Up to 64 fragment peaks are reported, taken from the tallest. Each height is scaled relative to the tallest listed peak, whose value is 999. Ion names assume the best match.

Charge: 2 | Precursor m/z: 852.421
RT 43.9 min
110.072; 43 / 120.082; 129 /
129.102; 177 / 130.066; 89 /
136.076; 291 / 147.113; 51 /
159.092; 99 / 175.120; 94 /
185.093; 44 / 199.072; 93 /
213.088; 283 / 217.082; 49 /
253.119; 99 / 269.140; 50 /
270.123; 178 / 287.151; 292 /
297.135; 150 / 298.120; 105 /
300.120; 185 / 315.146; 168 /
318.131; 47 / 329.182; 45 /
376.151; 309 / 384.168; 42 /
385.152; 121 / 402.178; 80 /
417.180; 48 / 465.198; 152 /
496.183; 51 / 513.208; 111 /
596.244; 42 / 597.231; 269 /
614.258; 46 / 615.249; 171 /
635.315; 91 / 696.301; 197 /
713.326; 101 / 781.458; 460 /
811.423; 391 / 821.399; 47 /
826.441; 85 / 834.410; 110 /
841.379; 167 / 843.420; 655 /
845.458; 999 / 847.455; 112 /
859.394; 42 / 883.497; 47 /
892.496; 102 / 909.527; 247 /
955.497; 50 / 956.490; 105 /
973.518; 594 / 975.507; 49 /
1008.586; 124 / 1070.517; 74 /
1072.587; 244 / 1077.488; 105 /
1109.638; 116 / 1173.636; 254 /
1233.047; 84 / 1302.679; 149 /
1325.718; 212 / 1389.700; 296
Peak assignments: y1 +R at 175.12 | y5 at 635.32 | y7 +PI at 845.46 | y8 +Q at 973.52 | y9 +V at 1072.59 | y10 +T at 1173.64 | y11 +E at 1302.68 | y12 +S at 1389.70 | b2 +QW at 315.15 | b3 +S at 402.18 | b7 at 859.39 | y7-CH4SO at 781.46 | y8-NH3 at 956.49 | y9-CH4SO at 1008.59 | y10-CH4SO at 1109.64 | y12-CH4SO at 1325.72 | b2-H2O at 297.14 | b2-NH3 at 298.12 | b3-H2O at 384.17 | b3-NH3 at 385.15 | b4-H2O at 513.21 | b5-H2O at 614.26 | b5-NH3 at 615.25 | b6-H2O at 713.33 | a2 at 287.15 | precursor-H2O^2+ at 843.42 | internal SE-H2O at 199.07 | internal SE at 217.08 | internal SET-H2O at 300.12 | internal SET at 318.13 | internal TVQ at 329.18 | Imm-W at 159.09
Best candidate: QWSETVQPIM(ox)EALR
Chance of being right: 99%
Also possible: none close
Monoisotopic mass: 1702.8349 Da
Matched intensity: 60%
Source protein: COP9 signalosome complex subunit 8 (COPS8, Q99627)
Protein's organism: Homo sapiens
Precursor neutral mass: 1702.827 Da
Order taken from the database: Q1-W2, P8-I9, M10-L13

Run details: Sample origin: Homo sapiens. These are HCD spectra.